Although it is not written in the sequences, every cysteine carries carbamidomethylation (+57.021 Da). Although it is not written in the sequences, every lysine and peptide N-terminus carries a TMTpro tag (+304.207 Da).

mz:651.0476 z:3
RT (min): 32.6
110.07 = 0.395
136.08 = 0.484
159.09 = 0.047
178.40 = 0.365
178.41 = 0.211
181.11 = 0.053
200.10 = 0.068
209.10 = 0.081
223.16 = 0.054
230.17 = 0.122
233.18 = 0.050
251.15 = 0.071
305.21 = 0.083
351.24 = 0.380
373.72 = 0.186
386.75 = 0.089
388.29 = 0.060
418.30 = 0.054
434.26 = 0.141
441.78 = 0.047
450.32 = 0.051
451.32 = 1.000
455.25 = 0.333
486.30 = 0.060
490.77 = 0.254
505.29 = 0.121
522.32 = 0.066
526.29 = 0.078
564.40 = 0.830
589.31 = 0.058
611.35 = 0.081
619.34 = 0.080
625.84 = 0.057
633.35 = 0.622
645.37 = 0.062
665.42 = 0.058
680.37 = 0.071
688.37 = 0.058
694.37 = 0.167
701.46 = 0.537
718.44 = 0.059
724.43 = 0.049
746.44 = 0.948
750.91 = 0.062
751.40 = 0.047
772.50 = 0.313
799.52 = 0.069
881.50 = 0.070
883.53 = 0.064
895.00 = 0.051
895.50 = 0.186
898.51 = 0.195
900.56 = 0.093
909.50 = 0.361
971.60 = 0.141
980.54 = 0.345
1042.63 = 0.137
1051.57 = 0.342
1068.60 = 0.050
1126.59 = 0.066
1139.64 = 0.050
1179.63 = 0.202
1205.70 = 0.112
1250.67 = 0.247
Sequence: EAQLYAAQAHLK, confident, 99%
Bond coverage: 11 of 11
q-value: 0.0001
From protein: Nuclear autoantigenic sperm protein (NASP, P49321)
Marked peaks:
110.07 = 0.395 imm. H
136.08 = 0.484 imm. Y
159.09 = 0.047 unknown
178.40 = 0.365 unknown
178.41 = 0.211 unknown
181.11 = 0.053 internal AH-CO
200.10 = 0.068 internal AQ
209.10 = 0.081 internal AH
223.16 = 0.054 internal HL-CO
230.17 = 0.122 unknown
233.18 = 0.050 unknown
251.15 = 0.071 internal HL
305.21 = 0.083 tag ion
351.24 = 0.380 y3(2+)
373.72 = 0.186 unknown
386.75 = 0.089 y4(2+)
388.29 = 0.060 unknown
418.30 = 0.054 unknown
434.26 = 0.141 b1
441.78 = 0.047 unknown
450.32 = 0.051 unknown
451.32 = 1.000 y1
455.25 = 0.333 unknown
486.30 = 0.060 y6(2+)
490.77 = 0.254 unknown
505.29 = 0.121 b2
522.32 = 0.066 unknown
526.29 = 0.078 unknown
564.40 = 0.830 y2
589.31 = 0.058 unknown
611.35 = 0.081 unknown
619.34 = 0.080 unknown
625.84 = 0.057 unknown
633.35 = 0.622 b3
645.37 = 0.062 precursor-NH3(3+)
665.42 = 0.058 unknown
680.37 = 0.071 unknown
688.37 = 0.058 unknown
694.37 = 0.167 b10(2+)
701.46 = 0.537 y3
718.44 = 0.059 a4
724.43 = 0.049 unknown
746.44 = 0.948 b4
750.91 = 0.062 b11(2+)
751.40 = 0.047 unknown
772.50 = 0.313 y4
799.52 = 0.069 unknown
881.50 = 0.070 a5
883.53 = 0.064 y5-NH3
895.00 = 0.051 unknown
895.50 = 0.186 unknown
898.51 = 0.195 unknown
900.56 = 0.093 y5
909.50 = 0.361 b5
971.60 = 0.141 y6
980.54 = 0.345 b6
1042.63 = 0.137 y7
1051.57 = 0.342 b7
1068.60 = 0.050 unknown
1126.59 = 0.066 unknown
1139.64 = 0.050 unknown
1179.63 = 0.202 b8
1205.70 = 0.112 y8
1250.67 = 0.247 b9

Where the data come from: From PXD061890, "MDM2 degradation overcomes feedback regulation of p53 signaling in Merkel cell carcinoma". Sample origin: Homo sapiens. Proteolytic enzyme: trypsin. Instrument = Orbitrap Fusion Lumos; fragmentation = HCD.